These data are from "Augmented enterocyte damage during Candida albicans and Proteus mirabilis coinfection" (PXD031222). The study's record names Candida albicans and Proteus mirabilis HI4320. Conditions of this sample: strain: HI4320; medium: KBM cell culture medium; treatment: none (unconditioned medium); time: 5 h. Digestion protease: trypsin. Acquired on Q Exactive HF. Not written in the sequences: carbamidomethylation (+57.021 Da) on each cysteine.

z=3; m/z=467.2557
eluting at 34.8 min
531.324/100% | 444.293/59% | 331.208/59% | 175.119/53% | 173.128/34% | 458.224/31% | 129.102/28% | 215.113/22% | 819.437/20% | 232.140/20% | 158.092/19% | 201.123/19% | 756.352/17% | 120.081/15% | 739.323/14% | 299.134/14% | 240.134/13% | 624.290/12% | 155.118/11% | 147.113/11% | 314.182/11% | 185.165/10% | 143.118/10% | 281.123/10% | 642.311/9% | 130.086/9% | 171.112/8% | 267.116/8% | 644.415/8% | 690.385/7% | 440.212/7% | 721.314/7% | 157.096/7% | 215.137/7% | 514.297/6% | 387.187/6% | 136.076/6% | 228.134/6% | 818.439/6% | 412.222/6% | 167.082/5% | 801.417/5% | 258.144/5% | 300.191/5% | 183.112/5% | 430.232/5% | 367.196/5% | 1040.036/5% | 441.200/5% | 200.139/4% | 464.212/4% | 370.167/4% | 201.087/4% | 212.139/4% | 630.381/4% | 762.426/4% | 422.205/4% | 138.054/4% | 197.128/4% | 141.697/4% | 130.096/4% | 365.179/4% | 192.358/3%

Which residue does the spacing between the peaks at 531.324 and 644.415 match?
Taking the difference yields 113.091, in agreement with leucine or isoleucine (L/I), residue mass 113.084.

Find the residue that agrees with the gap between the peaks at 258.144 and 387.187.
The spacing comes out at 129.043. That corresponds to glutamate (E), residue mass 129.043.

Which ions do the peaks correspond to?
y1 +R at 175.119, y2 +G at 232.140, y3 +V at 331.208, y4 +I at 444.293, y5 +S at 531.324, y6 +L at 644.415, b2 +KE at 258.144, b3 +E at 387.187, b4 +A at 458.224, b6 +PS at 642.311, b7 +N at 756.352, y1-NH3 at 158.092, y2-NH3 at 215.113, y3-NH3 at 314.182, y5-NH3 at 514.297, b2-H2O at 240.134, b4-H2O at 440.212, b4-NH3 at 441.200, b7-NH3 at 739.323, a4 at 430.232, int. VG-CO at 129.102, int. VG at 157.096, int. LS-CO at 173.128, int. LS-H2O at 183.112, int. NL-CO at 200.139, int. EA at 201.087, int. LS at 201.123, int. NL at 228.134, int. PSN-H2O at 281.123, int. PSN at 299.134, int. SIV at 300.191

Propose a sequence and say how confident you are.
KEEAPSNLSIVGR
Confidence: 99%
Close rivals: none close

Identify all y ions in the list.
y1, y2, y3, y4, y5 and y6.

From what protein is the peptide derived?
UTP--glucose-1-phosphate uridylyltransferase (C7FFE7, Proteus mirabilis), residues 207 to 219; number of other genes with the same peptide: 1.

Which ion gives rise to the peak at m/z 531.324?
The ion y5 accounts for m/z 531.324: the last 5 residues (SIVGR), charge 1+.

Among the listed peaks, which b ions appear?
b2, b3, b4, b6 and b7.